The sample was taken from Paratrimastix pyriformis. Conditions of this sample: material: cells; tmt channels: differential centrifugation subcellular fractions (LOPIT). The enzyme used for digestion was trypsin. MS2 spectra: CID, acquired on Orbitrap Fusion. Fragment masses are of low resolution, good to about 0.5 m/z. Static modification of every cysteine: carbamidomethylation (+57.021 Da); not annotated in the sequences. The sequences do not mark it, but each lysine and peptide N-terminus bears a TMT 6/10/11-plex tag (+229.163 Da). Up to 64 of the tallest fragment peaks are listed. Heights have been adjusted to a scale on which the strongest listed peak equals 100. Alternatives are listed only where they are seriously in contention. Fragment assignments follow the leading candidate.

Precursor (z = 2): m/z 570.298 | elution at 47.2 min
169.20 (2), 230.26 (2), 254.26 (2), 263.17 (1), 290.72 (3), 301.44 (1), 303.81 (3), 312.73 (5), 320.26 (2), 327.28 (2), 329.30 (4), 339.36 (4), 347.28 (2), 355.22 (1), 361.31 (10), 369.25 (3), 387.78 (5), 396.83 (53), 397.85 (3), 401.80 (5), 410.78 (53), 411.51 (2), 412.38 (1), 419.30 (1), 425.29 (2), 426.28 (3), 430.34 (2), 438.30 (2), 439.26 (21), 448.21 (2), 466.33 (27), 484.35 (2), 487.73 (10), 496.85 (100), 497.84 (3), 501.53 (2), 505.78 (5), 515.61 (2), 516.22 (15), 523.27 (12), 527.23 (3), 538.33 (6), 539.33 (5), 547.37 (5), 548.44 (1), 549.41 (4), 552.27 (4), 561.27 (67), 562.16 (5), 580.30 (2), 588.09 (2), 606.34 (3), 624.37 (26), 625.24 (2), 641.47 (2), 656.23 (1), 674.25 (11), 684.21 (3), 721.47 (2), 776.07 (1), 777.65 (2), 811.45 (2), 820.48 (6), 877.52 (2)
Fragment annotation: 516.22 (y5); 674.25 (y7); 329.30 (b1); 466.33 (b2); 624.37 (b4); 361.31 (b5^2); 820.48 (b6); 410.78 (b6^2); 877.52 (b7); 439.26 (b7^2); 496.85 (b8^2); 549.41 (b3-H2O); 606.34 (b4-H2O); 487.73 (b8-H2O^2); 438.30 (a2); 561.27 (precursor-H2O^2); 625.24 (b4 13C)
Top hit: VHTGPVGDE
Estimated confidence: almost certain
Mods: only the fixed ones; Theoretical neutral mass: 1138.5821 Da; Bond coverage: 7 of 8; From protein: Nascent polypeptide-associated complex subunit beta (PAPYR_10044, A0ABQ8U6W8); Peptide ends: one end was not made by the enzyme; Stretches of unproven order: T3-G4